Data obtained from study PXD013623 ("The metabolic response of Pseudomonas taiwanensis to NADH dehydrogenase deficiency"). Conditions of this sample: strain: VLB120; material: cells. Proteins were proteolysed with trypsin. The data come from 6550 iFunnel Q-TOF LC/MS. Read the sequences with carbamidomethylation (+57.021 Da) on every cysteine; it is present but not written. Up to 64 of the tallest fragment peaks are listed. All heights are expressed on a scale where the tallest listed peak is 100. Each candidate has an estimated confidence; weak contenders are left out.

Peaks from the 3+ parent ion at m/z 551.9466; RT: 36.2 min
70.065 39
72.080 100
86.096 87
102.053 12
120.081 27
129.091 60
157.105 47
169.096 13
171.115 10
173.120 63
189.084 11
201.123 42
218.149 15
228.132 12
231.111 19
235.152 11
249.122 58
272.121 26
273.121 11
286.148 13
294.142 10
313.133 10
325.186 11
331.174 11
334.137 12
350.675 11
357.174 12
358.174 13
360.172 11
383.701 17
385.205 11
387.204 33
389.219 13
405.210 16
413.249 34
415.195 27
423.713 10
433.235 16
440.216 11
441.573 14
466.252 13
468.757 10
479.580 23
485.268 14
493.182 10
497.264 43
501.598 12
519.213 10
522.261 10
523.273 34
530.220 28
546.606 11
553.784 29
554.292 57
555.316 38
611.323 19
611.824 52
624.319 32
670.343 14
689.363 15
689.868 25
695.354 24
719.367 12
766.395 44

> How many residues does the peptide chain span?
The peptide is 17 residues long.

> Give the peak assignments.
70.065 imm. P | 72.080 imm. V | 86.096 imm. L/I | 120.081 imm. F | 249.122 a2 | 272.121 int. GVD | 334.137 b3 | 357.174 int. DLGA | 383.701 y8++ | 385.205 int. GVDL | 415.195 b4-H2O | 433.235 y9++ | 466.252 y4 | 468.757 y10++ | 497.264 y11++ | 523.273 y5 | 530.220 b5-H2O | 611.323 y13++ | 624.319 y6 | 689.363 y15++ | 695.354 y7 | 766.395 y8

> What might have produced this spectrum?
EFGVDLGAVAATGPHGR
ID confidence: 0.99
Also possible: none close

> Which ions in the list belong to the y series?
y4, y5, y6, y7, y8, y9, y10, y11, y13 and y15.